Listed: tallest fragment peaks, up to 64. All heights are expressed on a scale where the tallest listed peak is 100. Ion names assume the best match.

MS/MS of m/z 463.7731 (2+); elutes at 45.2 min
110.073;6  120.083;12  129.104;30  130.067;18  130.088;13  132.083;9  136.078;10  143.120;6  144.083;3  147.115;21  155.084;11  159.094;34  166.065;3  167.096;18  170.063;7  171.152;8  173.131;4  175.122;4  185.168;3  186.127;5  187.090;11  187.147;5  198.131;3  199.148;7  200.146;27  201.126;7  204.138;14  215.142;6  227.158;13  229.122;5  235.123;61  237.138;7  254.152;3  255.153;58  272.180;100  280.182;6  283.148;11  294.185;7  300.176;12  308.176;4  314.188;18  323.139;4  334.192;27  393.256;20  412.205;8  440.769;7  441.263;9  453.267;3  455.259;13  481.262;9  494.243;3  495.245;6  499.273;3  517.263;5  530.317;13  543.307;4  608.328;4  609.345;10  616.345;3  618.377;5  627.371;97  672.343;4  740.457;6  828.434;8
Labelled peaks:
m/z 110.073: immonium H
m/z 120.083: immonium F
m/z 129.104: y(1)-H2O
m/z 130.088: y(1)-NH3
m/z 147.115: y(1)
m/z 159.094: immonium W
m/z 235.123: internal PH
m/z 237.138: internal HV
m/z 272.180: a(2)
m/z 294.185: y(2)
m/z 300.176: b(2)
m/z 308.176: b(5)-H2O²⁺
m/z 314.188: y(5)²⁺
m/z 334.192: internal PHV
m/z 393.256: y(3)
m/z 455.259: precursor-NH3²⁺
m/z 481.262: internal PHVF
m/z 530.317: y(4)
m/z 627.371: y(5)
m/z 740.457: y(6)
Proposed peptides:
* WLPHVFK (prob. 0.99)
Modified residues: none | Theoretical neutral mass: 925.5174 Da | Precursor error: +15.4 ppm | Matched intensity: 58% | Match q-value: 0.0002 | Protein match: LysR family transcriptional regulator (ccpC, A0A1D2JZU7) | Protein positions: 105-111 | Neutral mass: 925.532 Da | Order not fixed by the main ion series: none

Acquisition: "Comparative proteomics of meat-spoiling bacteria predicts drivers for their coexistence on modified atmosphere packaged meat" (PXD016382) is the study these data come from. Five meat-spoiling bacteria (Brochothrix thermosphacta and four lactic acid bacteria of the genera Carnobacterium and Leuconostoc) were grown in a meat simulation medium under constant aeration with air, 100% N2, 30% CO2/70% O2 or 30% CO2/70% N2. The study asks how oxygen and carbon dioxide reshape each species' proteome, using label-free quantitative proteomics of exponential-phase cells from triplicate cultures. Sample conditions: material: bacterial cells; medium: meat simulation medium; time: exponential growth phase. Peptides were generated by digestion with trypsin. Tandem mass spectra were obtained on Q Exactive HF-X by means of HCD fragmentation.